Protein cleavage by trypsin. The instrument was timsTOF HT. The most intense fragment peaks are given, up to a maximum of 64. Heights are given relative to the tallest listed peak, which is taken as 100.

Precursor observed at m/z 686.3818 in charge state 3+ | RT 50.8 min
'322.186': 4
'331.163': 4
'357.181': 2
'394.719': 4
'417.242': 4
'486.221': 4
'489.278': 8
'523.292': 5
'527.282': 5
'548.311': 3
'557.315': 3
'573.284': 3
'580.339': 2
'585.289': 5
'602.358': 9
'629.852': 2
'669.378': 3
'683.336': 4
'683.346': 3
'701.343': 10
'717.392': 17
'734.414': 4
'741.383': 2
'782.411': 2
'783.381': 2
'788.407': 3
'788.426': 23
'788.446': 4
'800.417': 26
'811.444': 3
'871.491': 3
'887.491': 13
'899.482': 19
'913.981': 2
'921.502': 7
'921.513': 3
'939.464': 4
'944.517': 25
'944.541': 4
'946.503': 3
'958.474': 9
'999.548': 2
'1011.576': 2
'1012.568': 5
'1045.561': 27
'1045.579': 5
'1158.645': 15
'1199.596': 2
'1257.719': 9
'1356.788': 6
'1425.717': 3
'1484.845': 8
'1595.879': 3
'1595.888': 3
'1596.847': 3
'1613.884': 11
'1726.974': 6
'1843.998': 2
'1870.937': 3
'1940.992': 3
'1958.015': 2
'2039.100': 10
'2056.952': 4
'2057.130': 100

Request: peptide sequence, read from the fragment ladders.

The precursor at m/z 686.3818 with charge 3+ has a neutral mass of 2056.124 Da.

y-ion ladder, read starting at the C-terminus, from H2O plus a proton (19.018):
y(n) 489.278: +470.260 = an open gap
y(n) 602.358: +113.080 = L/I
y(n) 717.392: +115.034 = D
y(n) 788.426: +71.034 = A
y(n) 887.491: +99.065 = V
y(n) 944.517: +57.026 = G
y(n) 1045.561: +101.044 = T
y(n) 1158.645: +113.084 = L/I
y(n) 1257.719: +99.074 = V
y(n) 1356.788: +99.069 = V
y(n) 1484.845: +128.057 = Q
y(n) 1613.884: +129.039 = E
y(n) 1726.974: +113.090 = L/I
Final y -> MH+: 330.16 = an open gap

b ladder (N-terminus first), start = proton (1.007):
b(n) 331.163: +330.156 = an open gap
b(n) 573.284: +242.121 = a gap consistent with E + L/I, or K + N, or N + Q
b(n) 701.343: +128.059 = Q
b(n) 800.417: +99.074 = V
b(n) 899.482: +99.065 = V
b(n) 1012.568: +113.086 = L/I

So far the sequence reads <330.156>LEQVVLTGVADL<470.260>, with masses in place of the unread parts. I and L are not distinguished.

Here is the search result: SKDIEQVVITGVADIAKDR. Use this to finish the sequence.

SKD accounts for the 330.156 gap (calc. 330.154).
AKDR accounts for the 470.260 gap (calc. 470.260).
The peptide's calculated mass is 2056.116 Da.

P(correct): 99%
Fragment matches:
489.278 → y4
602.358 → y5 +I
717.392 → y6 +D
788.426 → y7 +A
394.719 → y7++
887.491 → y8 +V
944.517 → y9 +G
1045.561 → y10 +T
523.292 → y10++
1158.645 → y11 +I
1257.719 → y12 +V
1356.788 → y13 +V
1484.845 → y14 +Q
1613.884 → y15 +E
1726.974 → y16 +I
921.502 → y17++ +D
331.163 → b3 +SKD
573.284 → b5 +IE
701.343 → b6 +Q
800.417 → b7 +V
899.482 → b8 +V
1012.568 → b9 +I
557.315 → b10++ +T
734.414 → y14-NH3++
1595.879 → y15-H2O
1596.847 → y15-NH3
683.336 → b6-H2O
782.411 → b7-H2O
783.381 → b7-NH3
548.311 → b10-H2O++
811.444 → b16-H2O++
871.491 → a8
2057.130 → parent
486.221 → internal DIEQ